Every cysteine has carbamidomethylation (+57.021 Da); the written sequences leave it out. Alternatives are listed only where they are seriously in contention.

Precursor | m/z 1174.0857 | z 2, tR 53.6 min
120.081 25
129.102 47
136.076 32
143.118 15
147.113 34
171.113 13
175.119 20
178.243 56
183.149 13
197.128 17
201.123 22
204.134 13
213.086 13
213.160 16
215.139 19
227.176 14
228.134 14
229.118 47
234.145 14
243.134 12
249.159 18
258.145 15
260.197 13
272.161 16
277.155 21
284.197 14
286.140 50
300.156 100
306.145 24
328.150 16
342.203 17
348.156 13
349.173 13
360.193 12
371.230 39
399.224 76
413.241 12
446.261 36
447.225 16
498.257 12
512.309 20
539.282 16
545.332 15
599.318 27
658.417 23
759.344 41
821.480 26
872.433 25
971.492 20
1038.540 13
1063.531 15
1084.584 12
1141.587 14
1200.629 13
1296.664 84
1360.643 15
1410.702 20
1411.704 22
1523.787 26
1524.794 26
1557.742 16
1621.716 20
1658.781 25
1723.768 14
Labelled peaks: [(300.156, "b3"), (399.224, "b4"), (286.140, "int. DAV"), (129.102, "y1-H2O"), (229.118, "b2"), (371.230, "y3-H2O"), (446.261, "y4"), (147.113, "y1"), (136.076, "immonium Y"), (821.480, "y7"), (1658.781, "y15-CH4SO"), (658.417, "y6"), (201.123, "a2"), (1621.716, "y14"), (512.309, "b5"), (272.161, "a3"), (545.332, "y5"), (1360.643, "y11"), (284.197, "int. AVI"), (260.197, "y2"), (1200.629, "y10")]
Ranked matches:
  IDAVILTGGM(+15.99)CYSEYLVGELK: 0.99
Calculated monoisotopic mass: 2346.1487 Da | Mass error: +3.5 ppm | Matched intensity: 44% | Cleavages seen: 13 of 20 | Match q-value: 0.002 | Organism: Prevotella intermedia | Precursor neutral mass: 2346.157 Da | Order not fixed by the main ion series: I1-D2, L6-T7, G8-M10, Y12-E14, G18-E19

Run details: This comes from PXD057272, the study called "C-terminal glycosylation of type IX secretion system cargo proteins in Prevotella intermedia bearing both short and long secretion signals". The material is from Prevotella intermedia ATCC 25611 = DSM 20706. The sample: strain: ATCC 25611; medium: brain-heart infusion and tryptic soy broth with hemin, vitamin K and cysteine; time: 24 h growth. The protein sample was treated with trypsin for digestion. Instrument of acquisition: Orbitrap Fusion Lumos.